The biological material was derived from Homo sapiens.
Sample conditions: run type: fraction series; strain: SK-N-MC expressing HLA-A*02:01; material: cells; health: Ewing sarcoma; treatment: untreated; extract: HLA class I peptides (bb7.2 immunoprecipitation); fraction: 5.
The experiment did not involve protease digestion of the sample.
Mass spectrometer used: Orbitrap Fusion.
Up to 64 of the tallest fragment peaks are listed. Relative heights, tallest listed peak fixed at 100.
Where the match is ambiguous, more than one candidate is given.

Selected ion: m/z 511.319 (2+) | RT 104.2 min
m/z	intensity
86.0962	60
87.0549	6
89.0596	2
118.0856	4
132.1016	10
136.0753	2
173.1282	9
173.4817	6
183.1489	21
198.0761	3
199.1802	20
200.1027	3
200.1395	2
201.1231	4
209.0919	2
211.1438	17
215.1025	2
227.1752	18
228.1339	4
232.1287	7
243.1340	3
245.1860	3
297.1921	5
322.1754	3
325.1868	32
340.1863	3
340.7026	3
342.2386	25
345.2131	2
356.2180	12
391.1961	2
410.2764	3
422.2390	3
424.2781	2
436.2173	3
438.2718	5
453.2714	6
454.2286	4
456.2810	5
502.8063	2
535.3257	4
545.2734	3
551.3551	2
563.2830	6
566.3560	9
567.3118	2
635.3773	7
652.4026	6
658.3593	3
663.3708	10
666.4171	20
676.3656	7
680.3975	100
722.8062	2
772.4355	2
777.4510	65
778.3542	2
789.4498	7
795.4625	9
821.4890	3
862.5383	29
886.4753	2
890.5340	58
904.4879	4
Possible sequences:
#1 ILEPLNPLL: firm
Modifications: none | Molecular formula: C49H84N10O13 | Monoisotopic mass: 1020.6219 Da | Explained intensity: 83% | Bond coverage: 7 of 8 | From protein: General transcription factor 3C polypeptide 3 (GTF3C3, Q9Y5Q9) | Location: 401-409 | Neutral mass: 1020.623 Da | Residues whose order the peaks leave open: none
Fragment assignments: 132.1016: y1; 245.1860: y2; 342.2386: y3; 456.2810: y4; 666.4171: y6; 795.4625: y7; 227.1752: b2; 356.2180: b3; 453.2714: b4; 566.3560: b5; 680.3975: b6; 777.4510: b7; 890.5340: b8; 438.2718: y4-H2O; 663.3708: b6-NH3; 199.1802: a2; 652.4026: a6; 862.5383: a8; 502.8063: precursor-NH3++; 183.1489: int. PL-CO; 200.1395: int. LN-CO; 211.1438: int. PL; 228.1339: int. LN; 243.1340: int. LE; 322.1754: int. LEP-H2O; 325.1868: int. PLN; 340.1863: int. LEP; 422.2390: int. PLNP; 454.2286: int. EPLN; 535.3257: int. PLNPL; 86.0962: immonium L/I; 87.0549: immonium N
Apparently also in the isolation window: SLAQYLINV, 2+, precursor 510.79. Ions: 118.0856: y1; 201.1231: b2; 232.1287: y2; 345.2131: y3; 563.2830: b5; 676.3656: b6; 789.4498: b7